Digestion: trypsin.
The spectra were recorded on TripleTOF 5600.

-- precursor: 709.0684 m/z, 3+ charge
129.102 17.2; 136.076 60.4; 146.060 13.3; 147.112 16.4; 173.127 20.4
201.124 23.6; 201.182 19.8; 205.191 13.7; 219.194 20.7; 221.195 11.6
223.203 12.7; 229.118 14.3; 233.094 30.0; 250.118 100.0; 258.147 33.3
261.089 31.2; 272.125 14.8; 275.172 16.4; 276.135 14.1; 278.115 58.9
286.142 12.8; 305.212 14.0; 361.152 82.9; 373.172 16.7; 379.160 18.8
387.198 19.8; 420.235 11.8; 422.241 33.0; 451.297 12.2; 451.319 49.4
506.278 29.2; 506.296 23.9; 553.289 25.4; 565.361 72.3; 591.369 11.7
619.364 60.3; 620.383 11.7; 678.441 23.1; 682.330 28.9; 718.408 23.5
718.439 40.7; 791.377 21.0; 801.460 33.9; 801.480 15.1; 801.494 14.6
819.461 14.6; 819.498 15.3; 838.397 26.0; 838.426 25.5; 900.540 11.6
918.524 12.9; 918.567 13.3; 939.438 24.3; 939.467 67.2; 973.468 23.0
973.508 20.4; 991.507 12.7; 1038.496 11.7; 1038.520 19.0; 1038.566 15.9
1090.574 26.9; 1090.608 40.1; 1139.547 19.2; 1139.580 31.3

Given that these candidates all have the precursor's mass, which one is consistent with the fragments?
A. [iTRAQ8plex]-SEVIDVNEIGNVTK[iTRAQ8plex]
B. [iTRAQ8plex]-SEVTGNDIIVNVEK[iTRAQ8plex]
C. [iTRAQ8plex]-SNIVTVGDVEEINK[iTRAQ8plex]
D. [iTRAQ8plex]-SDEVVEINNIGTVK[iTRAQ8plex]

Final answer: C, [iTRAQ8plex]-SNIVTVGDVEEINK[iTRAQ8plex].

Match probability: 99%
Fragment assignments:
258.147 → internal TVG
272.125 → internal VGD
305.212 → tag ion
373.172 → internal TVGD
451.319 → y1
506.296 → b2
565.361 → y2
591.369 → a3
619.364 → b3
678.441 → y3
718.439 → b4
801.460 → y12-H2O^2+
801.480 → b5-H2O
819.498 → b5
900.540 → b6-H2O
918.524 → y5-H2O
918.567 → b6
1090.608 → b8